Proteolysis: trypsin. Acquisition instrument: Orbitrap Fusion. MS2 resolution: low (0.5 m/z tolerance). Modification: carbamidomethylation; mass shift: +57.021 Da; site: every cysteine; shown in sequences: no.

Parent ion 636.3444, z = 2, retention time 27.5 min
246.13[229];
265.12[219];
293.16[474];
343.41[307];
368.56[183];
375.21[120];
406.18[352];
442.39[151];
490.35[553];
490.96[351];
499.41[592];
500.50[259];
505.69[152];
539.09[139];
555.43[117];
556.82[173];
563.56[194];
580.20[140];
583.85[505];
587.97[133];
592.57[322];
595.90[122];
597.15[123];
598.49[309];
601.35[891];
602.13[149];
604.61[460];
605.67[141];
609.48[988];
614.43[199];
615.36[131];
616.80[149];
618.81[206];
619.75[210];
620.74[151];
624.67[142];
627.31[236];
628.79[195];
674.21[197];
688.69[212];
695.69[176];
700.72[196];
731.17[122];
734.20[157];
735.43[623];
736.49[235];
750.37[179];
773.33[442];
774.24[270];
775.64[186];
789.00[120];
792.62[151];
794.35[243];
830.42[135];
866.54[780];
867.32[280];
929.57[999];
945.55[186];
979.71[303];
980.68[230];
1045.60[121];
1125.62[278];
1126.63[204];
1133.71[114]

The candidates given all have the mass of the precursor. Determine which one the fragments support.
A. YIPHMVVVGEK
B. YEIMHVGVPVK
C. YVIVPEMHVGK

The answer is B. Matched b and y ions stand at 2 for A, 18 for B and 4 for C.

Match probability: 99%
Assigned peaks: 246.13 = y2; 265.12 = a2; 293.16 = b2; 343.41 = y3; 368.56 = y7++; 406.18 = b3; 442.39 = y4; 490.35 = y9++; 499.41 = y5; 500.50 = y5 13C; 598.49 = y6; 627.31 = precursor-H2O++; 674.21 = b5; 735.43 = y7; 736.49 = y7 13C; 773.33 = b6; 774.24 = b6 13C; 830.42 = b7; 866.54 = y8; 929.57 = b8; 979.71 = y9; 980.68 = y9 13C; 1125.62 = b10; 1126.63 = b10 13C